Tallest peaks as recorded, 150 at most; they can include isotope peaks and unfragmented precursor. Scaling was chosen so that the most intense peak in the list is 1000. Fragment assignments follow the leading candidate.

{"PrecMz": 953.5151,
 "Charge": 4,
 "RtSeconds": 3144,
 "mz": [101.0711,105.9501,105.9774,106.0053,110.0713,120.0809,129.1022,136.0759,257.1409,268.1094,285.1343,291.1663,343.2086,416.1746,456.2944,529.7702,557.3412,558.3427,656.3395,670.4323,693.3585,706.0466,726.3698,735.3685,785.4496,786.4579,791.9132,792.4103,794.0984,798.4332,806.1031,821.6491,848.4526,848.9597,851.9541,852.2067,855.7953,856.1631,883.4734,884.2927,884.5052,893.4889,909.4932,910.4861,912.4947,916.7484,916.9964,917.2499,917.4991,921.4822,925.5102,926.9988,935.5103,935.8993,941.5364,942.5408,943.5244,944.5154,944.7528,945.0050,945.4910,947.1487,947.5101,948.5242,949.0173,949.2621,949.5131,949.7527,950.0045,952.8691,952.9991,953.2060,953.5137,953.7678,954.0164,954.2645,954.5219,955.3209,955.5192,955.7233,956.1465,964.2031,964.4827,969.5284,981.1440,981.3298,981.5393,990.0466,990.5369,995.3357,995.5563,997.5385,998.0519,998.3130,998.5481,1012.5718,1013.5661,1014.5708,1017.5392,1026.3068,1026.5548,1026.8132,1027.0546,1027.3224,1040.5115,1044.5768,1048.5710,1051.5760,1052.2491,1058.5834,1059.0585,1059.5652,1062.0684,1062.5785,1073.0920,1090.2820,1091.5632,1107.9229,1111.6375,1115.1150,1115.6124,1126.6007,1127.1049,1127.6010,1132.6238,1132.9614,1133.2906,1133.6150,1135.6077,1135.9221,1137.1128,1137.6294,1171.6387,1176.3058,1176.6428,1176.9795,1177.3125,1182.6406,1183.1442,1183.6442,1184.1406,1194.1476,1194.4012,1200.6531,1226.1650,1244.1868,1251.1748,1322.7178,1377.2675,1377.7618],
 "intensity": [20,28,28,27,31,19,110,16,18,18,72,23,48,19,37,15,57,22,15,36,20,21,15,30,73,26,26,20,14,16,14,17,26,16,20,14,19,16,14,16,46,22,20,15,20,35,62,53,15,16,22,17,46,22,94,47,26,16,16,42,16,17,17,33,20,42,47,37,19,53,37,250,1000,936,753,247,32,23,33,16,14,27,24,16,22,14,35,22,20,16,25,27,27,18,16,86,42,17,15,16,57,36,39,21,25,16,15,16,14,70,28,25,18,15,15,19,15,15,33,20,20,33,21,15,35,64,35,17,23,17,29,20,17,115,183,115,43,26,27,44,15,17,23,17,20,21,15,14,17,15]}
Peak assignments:
291.17  y3 +SGK
693.36  y7
921.48  y9 +LD
529.77  y10++ +H
925.51  y18++
990.05  y19++ +E
1058.58  y20++ +H
706.05  y20+++
1115.12  y21++ +I
1171.64  y22++ +I
1051.58  y31+++
1132.62  y33+++ +QD
1176.31  y34+++ +M
916.75  y35++++ +H
285.13  b2 +FH
416.17  b3 +M
656.34  b12++
735.37  b14++ +SA
791.91  b15++ +I
848.45  b16++ +I
917.00  b17++ +H
1377.27  b26++
964.20  b27+++ +H
129.10  y1-H2O
1040.51  y10-H2O
981.54  y19-NH3++
726.37  b14-H2O++
257.14  a2
949.26  parent-NH3++++
953.51  parent++++
101.07  imm Q
110.07  imm H
120.08  imm F
792.41  b15++ isotope
848.96  b16++ isotope
917.50  b17++ isotope
949.51  parent-NH3++++ isotope
953.77  parent++++ isotope
954.02  parent++++ 2nd isotope
954.26  parent++++ 3rd isotope
1115.61  y21++ isotope
1132.96  y33+++ isotope
1133.29  y33+++ 2nd isotope
1176.64  y34+++ isotope
1176.98  y34+++ 2nd isotope
1177.31  y34+++ 3rd isotope
1377.76  b26++ isotope
Peptide matches:
#1 FHMQDVLRAGGVSAIIHEIARIPGALHLDAMTVSGK [fairly high, 90%]
PTMs: none
Elemental formula: C168H276N50O47S2
Precursor mass error: +3.3 ppm
Bond coverage: 14 of 35
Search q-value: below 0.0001
From protein: Dihydroxy-acid dehydratase (ilvD, B2UR52)
Protein's organism: Akkermansia muciniphila
Observed mass: 3810.031 Da
Order not fixed by the main ion series: Q4-D5, V6-V12, S13-A14, I19-L26, L28-D29, A30-V33, S34-K36

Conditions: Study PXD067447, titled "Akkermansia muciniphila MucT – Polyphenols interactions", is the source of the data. The sample analysed here came from Akkermansia muciniphila ATCC BAA-835. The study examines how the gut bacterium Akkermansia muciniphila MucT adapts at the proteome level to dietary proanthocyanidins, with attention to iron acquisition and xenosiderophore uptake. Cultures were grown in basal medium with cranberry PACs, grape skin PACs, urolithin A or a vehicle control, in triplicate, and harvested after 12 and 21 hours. Sample details: strain: MucT (ATCC BAA-835); material: cells; medium: basal medium; treatment: vehicle control; time: 21 h. Proteolysis was carried out with trypsin. Tandem mass spectra were obtained on Orbitrap Exploris 480 by means of HCD fragmentation.